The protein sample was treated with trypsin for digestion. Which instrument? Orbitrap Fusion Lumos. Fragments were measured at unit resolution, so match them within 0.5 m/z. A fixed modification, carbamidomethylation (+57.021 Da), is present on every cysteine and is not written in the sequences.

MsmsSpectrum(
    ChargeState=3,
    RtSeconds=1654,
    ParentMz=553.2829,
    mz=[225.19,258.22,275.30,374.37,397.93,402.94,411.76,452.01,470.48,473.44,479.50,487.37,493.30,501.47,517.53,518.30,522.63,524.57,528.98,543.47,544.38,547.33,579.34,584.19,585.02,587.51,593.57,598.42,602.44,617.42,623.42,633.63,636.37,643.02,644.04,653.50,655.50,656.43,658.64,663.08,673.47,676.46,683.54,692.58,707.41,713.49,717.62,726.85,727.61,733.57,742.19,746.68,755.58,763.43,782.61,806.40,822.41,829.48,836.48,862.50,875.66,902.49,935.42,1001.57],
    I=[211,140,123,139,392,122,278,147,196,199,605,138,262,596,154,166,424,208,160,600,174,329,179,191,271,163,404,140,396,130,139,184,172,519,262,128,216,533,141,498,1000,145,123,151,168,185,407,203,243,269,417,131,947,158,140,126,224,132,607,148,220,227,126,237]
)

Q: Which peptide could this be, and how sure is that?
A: SHKPGEWYAEVVQK (confidence 99%)

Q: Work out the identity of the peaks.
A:
225.19: b2
258.22: y2-NH3
275.30: y2
374.37: y3
411.76: b7++
473.44: y4
493.30: b8++
524.57: y13+++
528.98: b9++
547.33: p-H2O+++
593.57: b10++
602.44: y5
636.37: b6
643.02: b11++
653.50: y11++
655.50: y6-H2O
673.47: y6
683.54: b12-H2O++
692.58: b12++
717.62: y12++
822.41: b7
836.48: y7

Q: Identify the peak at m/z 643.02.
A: Ion b11++ is the peak at m/z 643.02: the first 11 residues (SHKPGEWYAEV), charge 2+.